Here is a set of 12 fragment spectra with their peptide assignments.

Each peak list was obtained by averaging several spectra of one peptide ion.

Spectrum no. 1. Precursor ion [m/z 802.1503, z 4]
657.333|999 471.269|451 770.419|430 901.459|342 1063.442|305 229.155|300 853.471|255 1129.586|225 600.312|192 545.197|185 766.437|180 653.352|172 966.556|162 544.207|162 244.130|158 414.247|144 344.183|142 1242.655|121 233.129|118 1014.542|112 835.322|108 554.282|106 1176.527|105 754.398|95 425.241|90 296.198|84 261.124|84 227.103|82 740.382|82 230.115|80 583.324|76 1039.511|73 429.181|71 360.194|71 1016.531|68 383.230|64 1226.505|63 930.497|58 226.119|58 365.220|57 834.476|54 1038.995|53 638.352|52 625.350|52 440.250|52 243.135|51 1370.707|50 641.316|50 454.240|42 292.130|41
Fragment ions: 414.25 -> y4, 471.27 -> y5, 600.31 -> y6, 657.33 -> y7, 770.42 -> y8, 901.46 -> y9, 1014.54 -> y10, 1242.66 -> y12, 1370.71 -> y13, 1039.00 -> y19^2, 754.40 -> b7, 853.47 -> b8, 966.56 -> b9, 454.24 -> y5-NH3, 226.12 -> internal GPA, 233.13 -> internal YP-CO, 261.12 -> internal YP, 292.13 -> internal YQ, 296.20 -> internal PVV, 383.23 -> internal SPVV, 425.24 -> internal PVVE, 429.18 -> internal PAME, 544.21 -> internal PAMED, 554.28 -> internal PVVEE, 653.35 -> internal PVVEEV, 1039.51 -> y19^2+i
Best candidate: LSPVVEEVLYPAMEDYQLDIMIGEGPAAR, probability 99%
Calculated mass: 3204.5723 Da; Explained intensity: 63%; Taxon: Escherichia coli

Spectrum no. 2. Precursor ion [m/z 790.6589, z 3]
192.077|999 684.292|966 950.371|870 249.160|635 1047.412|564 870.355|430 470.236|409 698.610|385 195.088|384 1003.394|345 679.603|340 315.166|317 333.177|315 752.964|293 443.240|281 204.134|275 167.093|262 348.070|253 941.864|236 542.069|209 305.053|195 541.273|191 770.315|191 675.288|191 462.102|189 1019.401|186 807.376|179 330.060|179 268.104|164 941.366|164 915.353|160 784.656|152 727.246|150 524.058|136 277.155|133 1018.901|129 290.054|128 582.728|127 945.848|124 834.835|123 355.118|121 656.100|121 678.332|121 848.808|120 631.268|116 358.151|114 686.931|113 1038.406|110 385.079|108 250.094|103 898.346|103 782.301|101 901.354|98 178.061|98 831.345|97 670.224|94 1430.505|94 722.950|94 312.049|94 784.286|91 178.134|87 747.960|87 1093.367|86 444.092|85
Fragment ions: 204.13 -> y2, 333.18 -> y3, 167.09 -> y3^2, 470.24 -> y4, 541.27 -> y5, 678.33 -> y6, 807.38 -> y7, 684.29 -> y11^2, 770.32 -> y13^2, 834.84 -> y14^2, 870.36 -> y15^2, 950.37 -> y16^2, 1018.90 -> y17^2, 679.60 -> y17^3, 1047.41 -> y18^2, 698.61 -> y18^3, 752.96 -> y19^3, 277.16 -> b2, 631.27 -> b5, 831.35 -> b7, 1003.39 -> b9, 782.30 -> b13^2, 915.35 -> b15^2, 1019.40 -> b17^2, 315.17 -> y3-H2O, 675.29 -> y11-H2O^2, 941.37 -> y16-H2O^2, 1038.41 -> y18-H2O^2, 941.86 -> b16-H2O^2, 249.16 -> a2, 784.66 -> parent-H2O^3, 195.09 -> internal GH, 355.12 -> internal GHC[+57.0215], 358.15 -> internal YGH
Best candidate: LYGHC[+57.0215]AEGDC[+57.0215]REDEHAHEGK, probability 99%
Calculated mass: 2368.9549 Da; Explained intensity: 67%; Taxon: Escherichia coli

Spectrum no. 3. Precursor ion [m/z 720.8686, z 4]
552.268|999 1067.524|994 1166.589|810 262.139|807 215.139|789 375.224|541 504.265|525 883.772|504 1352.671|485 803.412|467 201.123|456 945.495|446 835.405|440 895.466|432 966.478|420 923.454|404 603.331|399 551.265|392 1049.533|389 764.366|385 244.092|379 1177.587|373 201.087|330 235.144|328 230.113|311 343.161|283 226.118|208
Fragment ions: 262.14 -> y2, 375.22 -> y3, 504.27 -> y4, 603.33 -> y5, 803.41 -> y7, 966.48 -> y8, 1067.52 -> y9, 1166.59 -> y10, 1352.67 -> y11, 215.14 -> b2, 201.09 -> internal AE, 201.12 -> internal VT, 230.11 -> internal TQ, 244.09 -> internal QD, 343.16 -> internal QDV
Best candidate: LTQDVLDIAREHHWVTYAEVEIDK, probability 90%
Calculated mass: 2879.4454 Da; Explained intensity: 60%; Taxon: Escherichia coli

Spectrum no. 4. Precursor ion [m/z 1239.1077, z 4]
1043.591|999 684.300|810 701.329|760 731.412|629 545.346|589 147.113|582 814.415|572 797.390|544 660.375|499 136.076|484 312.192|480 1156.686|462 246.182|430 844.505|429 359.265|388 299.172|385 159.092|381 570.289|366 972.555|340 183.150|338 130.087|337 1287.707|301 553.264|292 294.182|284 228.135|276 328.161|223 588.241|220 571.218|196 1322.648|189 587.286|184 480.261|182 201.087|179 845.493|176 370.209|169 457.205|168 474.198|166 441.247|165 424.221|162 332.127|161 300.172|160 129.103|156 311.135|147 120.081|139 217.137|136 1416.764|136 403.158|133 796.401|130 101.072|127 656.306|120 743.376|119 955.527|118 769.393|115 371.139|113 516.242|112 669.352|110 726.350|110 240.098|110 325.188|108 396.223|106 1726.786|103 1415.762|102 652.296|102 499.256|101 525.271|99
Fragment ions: 147.11 -> y1, 246.18 -> y2, 359.27 -> y3, 545.35 -> y4, 660.38 -> y5, 731.41 -> y6, 972.56 -> y8, 1043.59 -> y9, 1156.69 -> y10, 1287.71 -> y11, 228.14 -> b2, 299.17 -> b3, 370.21 -> b4, 441.25 -> b5, 570.29 -> b6, 701.33 -> b7, 814.42 -> b8, 129.10 -> y1-H2O, 130.09 -> y1-NH3, 955.53 -> y8-NH3, 424.22 -> b5-NH3, 553.26 -> b6-NH3, 684.30 -> b7-NH3, 796.40 -> b8-H2O, 797.39 -> b8-NH3, 201.09 -> internal AE, 294.18 -> internal PIT-H2O, 300.17 -> internal WL, 312.19 -> internal PIT, 328.16 -> internal NAAA, 332.13 -> internal AEM, 652.30 -> internal PPEQAE, 101.07 -> immonium Q, 120.08 -> immonium F, 136.08 -> immonium Y, 159.09 -> immonium W
Best candidate: LNAAAEMIPITWPEFAELHPFC[+57.0215]PPEQAEGYQQMIAQLADWLVK, probability 90%
Calculated mass: 4952.4016 Da; Explained intensity: 75%; Taxon: Escherichia coli

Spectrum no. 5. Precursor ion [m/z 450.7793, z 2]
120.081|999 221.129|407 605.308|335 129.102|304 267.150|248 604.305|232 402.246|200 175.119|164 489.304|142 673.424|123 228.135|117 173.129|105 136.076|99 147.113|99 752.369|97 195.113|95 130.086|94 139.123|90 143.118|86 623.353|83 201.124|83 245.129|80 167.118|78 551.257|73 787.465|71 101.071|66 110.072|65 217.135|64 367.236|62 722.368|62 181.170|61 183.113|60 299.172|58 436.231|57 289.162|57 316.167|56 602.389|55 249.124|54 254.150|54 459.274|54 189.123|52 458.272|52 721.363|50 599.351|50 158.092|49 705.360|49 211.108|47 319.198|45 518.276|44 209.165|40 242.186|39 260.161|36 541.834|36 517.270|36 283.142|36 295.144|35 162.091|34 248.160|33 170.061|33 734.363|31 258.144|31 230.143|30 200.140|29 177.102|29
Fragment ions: 147.11 -> y1, 248.16 -> y2, 319.20 -> y3, 489.30 -> y5, 602.39 -> y6, 673.42 -> y7, 787.47 -> y8, 228.14 -> b2, 299.17 -> b3, 129.10 -> y1-H2O, 130.09 -> y1-NH3, 211.11 -> b2-NH3, 200.14 -> a2
Best candidate: LNALGIATK, probability 90%
Calculated mass: 899.5440 Da; Explained intensity: 19%

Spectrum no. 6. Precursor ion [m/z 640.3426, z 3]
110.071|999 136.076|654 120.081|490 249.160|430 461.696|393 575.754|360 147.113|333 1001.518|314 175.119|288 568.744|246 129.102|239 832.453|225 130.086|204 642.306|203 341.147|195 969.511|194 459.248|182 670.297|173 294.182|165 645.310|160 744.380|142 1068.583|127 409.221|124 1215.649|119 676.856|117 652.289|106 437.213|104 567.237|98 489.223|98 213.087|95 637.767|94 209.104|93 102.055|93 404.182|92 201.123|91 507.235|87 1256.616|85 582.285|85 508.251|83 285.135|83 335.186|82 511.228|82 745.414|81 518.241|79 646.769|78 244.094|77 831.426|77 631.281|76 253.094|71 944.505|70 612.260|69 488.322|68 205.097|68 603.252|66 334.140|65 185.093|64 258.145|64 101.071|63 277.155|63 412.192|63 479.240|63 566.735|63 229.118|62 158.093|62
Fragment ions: 175.12 -> y1, 488.32 -> y4, 745.41 -> y6, 832.45 -> y7, 969.51 -> y8, 1068.58 -> y9, 1215.65 -> y10, 676.86 -> y11^2, 158.09 -> y1-NH3, 341.15 -> internal PDQ, 101.07 -> immonium Q, 102.06 -> immonium E, 110.07 -> immonium H, 120.08 -> immonium F
Best candidate: LPDQIHFVHSQELLSR, probability 99%
Calculated mass: 1918.0061 Da; Explained intensity: 31%; Taxon: Escherichia coli

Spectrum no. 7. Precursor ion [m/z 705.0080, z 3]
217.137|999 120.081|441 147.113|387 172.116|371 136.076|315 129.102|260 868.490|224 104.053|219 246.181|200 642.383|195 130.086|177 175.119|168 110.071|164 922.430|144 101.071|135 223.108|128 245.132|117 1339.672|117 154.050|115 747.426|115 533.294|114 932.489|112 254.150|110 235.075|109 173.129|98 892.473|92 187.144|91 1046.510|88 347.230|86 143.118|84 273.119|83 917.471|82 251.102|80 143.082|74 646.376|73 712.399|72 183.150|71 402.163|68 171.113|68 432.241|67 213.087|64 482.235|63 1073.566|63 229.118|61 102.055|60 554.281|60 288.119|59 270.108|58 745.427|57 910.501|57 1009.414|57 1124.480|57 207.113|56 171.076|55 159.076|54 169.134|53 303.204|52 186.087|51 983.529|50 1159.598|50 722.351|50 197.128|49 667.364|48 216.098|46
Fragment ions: 147.11 -> y1, 246.18 -> y2, 347.23 -> y3, 533.29 -> y5, 646.38 -> y6, 747.43 -> y7, 1339.67 -> y13, 245.13 -> b2, 129.10 -> y1-H2O, 130.09 -> y1-NH3, 217.14 -> a2, 270.11 -> internal GET-H2O, 273.12 -> internal SGQ, 288.12 -> internal GET, 402.16 -> internal SGQE, 101.07 -> immonium Q, 102.06 -> immonium E, 104.05 -> immonium M
Best candidate: MISGQEQPDSGTITLGETVK, carrying a sodium ion in place of a proton (+21.982 Da) at an undetermined site, probability 90%
Taxon: Escherichia coli

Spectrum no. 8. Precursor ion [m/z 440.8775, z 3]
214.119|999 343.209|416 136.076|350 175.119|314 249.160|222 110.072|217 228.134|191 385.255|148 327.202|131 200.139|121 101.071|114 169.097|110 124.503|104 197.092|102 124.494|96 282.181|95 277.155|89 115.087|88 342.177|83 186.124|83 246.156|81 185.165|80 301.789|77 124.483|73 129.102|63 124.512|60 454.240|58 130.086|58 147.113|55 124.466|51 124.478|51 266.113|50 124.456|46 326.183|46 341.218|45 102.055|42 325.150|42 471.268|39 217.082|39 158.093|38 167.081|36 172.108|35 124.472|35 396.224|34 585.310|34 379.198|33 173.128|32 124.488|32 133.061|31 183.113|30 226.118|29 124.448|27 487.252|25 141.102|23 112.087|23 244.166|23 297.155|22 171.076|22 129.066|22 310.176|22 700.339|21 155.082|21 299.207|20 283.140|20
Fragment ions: 175.12 -> y1, 246.16 -> y2, 343.21 -> y3, 172.11 -> y3^2, 471.27 -> y4, 585.31 -> y5, 700.34 -> y6, 277.16 -> b2, 158.09 -> y1-NH3, 326.18 -> y3-NH3, 454.24 -> y4-NH3, 249.16 -> a2, 297.16 -> internal QPA, 101.07 -> immonium Q, 112.09 -> immonium R-NH3, 136.08 -> immonium Y
Best candidate: LYTDQDNQPAR, probability 99%
Calculated mass: 1319.6106 Da; Explained intensity: 33%; Taxon: Escherichia coli

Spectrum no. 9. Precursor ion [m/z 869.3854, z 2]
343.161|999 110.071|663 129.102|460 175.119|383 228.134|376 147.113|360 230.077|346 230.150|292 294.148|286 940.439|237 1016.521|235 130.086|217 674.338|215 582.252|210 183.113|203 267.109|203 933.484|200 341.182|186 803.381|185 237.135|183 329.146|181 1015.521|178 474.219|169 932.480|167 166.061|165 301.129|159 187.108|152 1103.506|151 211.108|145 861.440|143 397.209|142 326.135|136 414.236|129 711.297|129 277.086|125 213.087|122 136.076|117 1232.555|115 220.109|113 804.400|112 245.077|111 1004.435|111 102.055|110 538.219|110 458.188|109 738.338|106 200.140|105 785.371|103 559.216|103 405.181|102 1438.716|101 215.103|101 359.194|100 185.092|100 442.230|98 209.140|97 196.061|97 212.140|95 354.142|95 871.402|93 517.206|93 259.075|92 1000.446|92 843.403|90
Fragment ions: 147.11 -> y1, 294.15 -> y2, 538.22 -> y4, 738.34 -> y6, 1004.44 -> y8, 228.13 -> b2, 343.16 -> b3, 442.23 -> b4, 871.40 -> b7, 1000.45 -> b8, 129.10 -> y1-H2O, 130.09 -> y1-NH3, 230.15 -> y2-CH4SO, 359.19 -> y3-CH4SO, 405.18 -> y3-H2O, 474.22 -> y4-CH4SO, 674.34 -> y6-CH4SO, 803.38 -> y7-CH4SO, 940.44 -> y8-CH4SO, 1103.51 -> y9-CH4SO, 1232.56 -> y10-CH4SO, 211.11 -> b2-NH3, 326.14 -> b3-NH3, 200.14 -> a2, 414.24 -> a4, 843.40 -> a7, 329.15 -> internal NDV, 354.14 -> internal HES, 458.19 -> internal NDVE, 517.21 -> internal YHES, 559.22 -> internal EYHE, 102.06 -> immonium E, 110.07 -> immonium H, 136.08 -> immonium Y
Best candidate: LNDVEYHESIDEM[+15.9949]K, probability 99%
Calculated mass: 1736.7563 Da; Explained intensity: 59%; Taxon: Escherichia coli

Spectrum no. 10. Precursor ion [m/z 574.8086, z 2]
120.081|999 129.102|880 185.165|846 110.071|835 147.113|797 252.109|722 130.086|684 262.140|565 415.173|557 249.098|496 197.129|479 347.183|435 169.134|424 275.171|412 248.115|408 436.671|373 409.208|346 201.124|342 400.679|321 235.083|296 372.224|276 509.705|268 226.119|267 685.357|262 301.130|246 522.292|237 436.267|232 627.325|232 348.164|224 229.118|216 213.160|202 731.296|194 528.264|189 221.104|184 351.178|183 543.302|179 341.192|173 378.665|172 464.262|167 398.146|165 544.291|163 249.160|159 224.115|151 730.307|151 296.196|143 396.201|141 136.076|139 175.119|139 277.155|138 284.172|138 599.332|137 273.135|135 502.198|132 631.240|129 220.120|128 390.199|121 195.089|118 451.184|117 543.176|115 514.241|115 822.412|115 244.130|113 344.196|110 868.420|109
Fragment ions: 147.11 -> y1, 262.14 -> y2, 409.21 -> y3, 522.29 -> y4, 685.36 -> y5, 822.41 -> y6, 213.16 -> b2, 464.26 -> b4, 627.33 -> b5, 129.10 -> y1-H2O, 130.09 -> y1-NH3, 244.13 -> y2-H2O, 185.17 -> a2, 436.27 -> a4, 599.33 -> a5, 351.18 -> internal VNH, 415.17 -> internal NHY, 514.24 -> internal VNHY, 528.26 -> internal NHYL, 110.07 -> immonium H, 120.08 -> immonium F, 136.08 -> immonium Y
Best candidate: LVNHYLFDK, probability 99%
Calculated mass: 1147.6026 Da; Explained intensity: 47%; Taxon: Escherichia coli

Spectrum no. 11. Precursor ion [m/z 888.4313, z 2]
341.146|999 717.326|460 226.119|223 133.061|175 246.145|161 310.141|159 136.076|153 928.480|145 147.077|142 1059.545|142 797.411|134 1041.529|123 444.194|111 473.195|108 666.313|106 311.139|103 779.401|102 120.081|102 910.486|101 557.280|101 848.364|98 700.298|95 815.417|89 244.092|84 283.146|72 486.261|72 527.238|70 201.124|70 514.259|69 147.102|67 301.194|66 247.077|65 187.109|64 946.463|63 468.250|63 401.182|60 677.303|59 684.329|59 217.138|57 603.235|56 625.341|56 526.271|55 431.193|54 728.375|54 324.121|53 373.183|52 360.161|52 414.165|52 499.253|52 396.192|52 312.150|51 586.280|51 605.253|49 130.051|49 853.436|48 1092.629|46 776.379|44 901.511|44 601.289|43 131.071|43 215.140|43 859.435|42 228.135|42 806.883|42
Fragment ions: 133.06 -> y1, 246.15 -> y2, 717.33 -> y6, 848.36 -> y7, 201.12 -> b2, 486.26 -> b5, 815.42 -> b8, 1059.55 -> b10, 228.14 -> y2-H2O, 360.16 -> y3-NH3, 700.30 -> y6-NH3, 468.25 -> b5-H2O, 797.41 -> b8-H2O, 910.49 -> b9-H2O, 1041.53 -> b10-H2O, 341.15 -> internal PQD
Best candidate: LSLGDLDTLMPQDMIN, probability 90%
Calculated mass: 1774.8481 Da; Explained intensity: 45%; Taxon: Escherichia coli

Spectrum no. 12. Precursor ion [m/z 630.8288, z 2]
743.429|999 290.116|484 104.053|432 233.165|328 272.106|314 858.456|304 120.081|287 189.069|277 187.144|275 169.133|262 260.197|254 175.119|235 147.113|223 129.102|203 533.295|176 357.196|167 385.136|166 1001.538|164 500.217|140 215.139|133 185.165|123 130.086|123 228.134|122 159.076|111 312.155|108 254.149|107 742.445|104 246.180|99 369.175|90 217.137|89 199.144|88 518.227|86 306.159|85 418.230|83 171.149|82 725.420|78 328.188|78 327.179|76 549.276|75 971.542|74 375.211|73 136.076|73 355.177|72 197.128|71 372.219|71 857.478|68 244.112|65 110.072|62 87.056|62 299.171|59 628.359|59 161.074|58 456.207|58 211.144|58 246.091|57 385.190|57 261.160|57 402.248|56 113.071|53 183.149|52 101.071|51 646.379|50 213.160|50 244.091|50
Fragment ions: 147.11 -> y1, 260.20 -> y2, 533.30 -> y5, 646.38 -> y6, 743.43 -> y7, 372.22 -> y7^2, 858.46 -> y8, 971.54 -> y9, 189.07 -> b2, 290.12 -> b3, 518.23 -> b5, 129.10 -> y1-H2O, 130.09 -> y1-NH3, 725.42 -> y7-H2O, 272.11 -> b3-H2O, 385.19 -> b4-H2O, 500.22 -> b5-H2O, 161.07 -> a2, 159.08 -> internal GT, 183.15 -> internal PL-CO, 187.14 -> internal TL-CO, 197.13 -> internal TL-H2O, 211.14 -> internal PL, 215.14 -> internal TL, 104.05 -> immonium M
Best candidate: MGTLDPLGTN[+0.9840]IK, probability 99%
Calculated mass: 1259.6431 Da; Explained intensity: 56%; Taxon: Escherichia coli

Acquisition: The analysed material came from Escherichia coli. Fragmentation technique: HCD.